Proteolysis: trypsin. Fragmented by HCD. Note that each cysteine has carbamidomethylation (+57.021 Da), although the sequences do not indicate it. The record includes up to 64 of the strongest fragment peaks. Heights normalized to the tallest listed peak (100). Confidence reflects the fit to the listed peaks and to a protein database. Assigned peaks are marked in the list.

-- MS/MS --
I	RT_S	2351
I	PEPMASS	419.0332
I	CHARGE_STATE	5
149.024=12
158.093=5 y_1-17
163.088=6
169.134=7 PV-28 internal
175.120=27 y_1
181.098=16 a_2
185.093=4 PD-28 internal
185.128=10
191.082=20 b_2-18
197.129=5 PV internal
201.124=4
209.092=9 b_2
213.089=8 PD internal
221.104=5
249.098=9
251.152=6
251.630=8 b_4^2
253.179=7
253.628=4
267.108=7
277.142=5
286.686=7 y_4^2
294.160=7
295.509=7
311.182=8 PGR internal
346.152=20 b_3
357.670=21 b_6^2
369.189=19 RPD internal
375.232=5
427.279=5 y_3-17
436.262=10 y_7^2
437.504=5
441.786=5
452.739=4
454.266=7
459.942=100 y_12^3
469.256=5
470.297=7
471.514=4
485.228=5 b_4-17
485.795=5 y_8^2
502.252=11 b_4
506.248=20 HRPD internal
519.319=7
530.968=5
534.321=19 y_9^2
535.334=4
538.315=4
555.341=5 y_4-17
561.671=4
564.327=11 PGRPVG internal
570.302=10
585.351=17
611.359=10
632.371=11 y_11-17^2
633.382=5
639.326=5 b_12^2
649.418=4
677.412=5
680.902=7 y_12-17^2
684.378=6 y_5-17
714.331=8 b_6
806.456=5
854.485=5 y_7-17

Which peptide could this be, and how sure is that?
(pyro)-QPHRPDPGRPVGLEQLRR
Estimated probability: 0.99

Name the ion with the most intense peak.
m/z 459.942 = y_12^3; the last 12 residues (PGRPVGLEQLRR), charge 3+.

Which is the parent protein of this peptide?
Acireductone dioxygenase (ADI1, Q9BV57), residues 16 to 33.

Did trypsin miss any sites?
Yes, 1: after R17.